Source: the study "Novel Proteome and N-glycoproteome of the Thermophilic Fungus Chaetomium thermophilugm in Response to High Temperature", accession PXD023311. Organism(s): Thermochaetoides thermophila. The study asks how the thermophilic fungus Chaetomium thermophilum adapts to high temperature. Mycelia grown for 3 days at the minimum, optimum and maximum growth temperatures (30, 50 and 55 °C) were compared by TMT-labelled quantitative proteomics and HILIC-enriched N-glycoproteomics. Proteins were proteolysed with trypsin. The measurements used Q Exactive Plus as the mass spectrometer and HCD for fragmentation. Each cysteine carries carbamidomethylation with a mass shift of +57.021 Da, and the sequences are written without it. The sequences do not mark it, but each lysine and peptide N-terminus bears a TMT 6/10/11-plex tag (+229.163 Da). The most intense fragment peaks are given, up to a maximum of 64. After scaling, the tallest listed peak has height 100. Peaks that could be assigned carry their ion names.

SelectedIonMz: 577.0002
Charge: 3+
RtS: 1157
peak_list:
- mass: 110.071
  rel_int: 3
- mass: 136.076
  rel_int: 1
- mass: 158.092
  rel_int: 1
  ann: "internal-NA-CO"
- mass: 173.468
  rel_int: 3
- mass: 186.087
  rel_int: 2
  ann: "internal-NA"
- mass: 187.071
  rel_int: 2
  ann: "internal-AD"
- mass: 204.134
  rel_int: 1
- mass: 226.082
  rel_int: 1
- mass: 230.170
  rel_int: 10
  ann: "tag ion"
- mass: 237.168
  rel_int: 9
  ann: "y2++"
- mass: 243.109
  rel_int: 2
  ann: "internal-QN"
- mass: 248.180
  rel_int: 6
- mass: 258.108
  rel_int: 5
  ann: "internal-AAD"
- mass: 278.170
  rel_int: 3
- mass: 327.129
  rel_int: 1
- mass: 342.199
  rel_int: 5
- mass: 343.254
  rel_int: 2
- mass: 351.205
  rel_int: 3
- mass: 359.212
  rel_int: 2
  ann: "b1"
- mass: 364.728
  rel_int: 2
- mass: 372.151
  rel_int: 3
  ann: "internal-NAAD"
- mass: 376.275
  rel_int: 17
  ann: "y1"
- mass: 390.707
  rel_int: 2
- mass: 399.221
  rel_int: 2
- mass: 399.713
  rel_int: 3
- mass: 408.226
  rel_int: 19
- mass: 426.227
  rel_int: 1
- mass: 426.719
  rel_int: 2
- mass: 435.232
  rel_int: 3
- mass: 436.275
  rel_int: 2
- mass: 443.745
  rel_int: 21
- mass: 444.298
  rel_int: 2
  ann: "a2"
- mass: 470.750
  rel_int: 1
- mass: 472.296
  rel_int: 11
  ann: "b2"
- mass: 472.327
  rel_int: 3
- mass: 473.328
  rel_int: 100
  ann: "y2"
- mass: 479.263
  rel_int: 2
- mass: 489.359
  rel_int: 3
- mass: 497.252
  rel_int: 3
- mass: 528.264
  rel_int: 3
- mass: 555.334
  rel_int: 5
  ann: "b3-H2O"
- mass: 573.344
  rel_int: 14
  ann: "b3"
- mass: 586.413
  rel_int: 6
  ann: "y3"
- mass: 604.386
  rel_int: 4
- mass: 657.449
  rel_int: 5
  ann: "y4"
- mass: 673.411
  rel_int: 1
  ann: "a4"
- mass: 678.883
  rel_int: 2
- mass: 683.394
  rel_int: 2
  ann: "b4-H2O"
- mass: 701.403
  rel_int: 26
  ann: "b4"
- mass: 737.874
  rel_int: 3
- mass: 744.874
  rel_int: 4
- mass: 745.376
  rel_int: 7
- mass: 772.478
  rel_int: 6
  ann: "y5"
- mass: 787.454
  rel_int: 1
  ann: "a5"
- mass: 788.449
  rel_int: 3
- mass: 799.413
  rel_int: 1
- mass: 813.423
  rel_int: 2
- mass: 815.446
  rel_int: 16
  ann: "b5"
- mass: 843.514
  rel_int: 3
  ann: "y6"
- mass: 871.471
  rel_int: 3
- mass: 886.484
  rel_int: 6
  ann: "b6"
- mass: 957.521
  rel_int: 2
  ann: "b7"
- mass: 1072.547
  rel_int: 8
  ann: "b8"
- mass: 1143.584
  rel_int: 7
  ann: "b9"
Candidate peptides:
* EITQNAADALPK | high
PTMs: only the fixed ones; Elemental formula: C70[13C]8H131N17[15N]2O24; Precursor mass error: -2.1 ppm; Intensity explained: 68%; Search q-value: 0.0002; Taxon: Chaetomium thermophilum; Precursor neutral mass: 1727.979 Da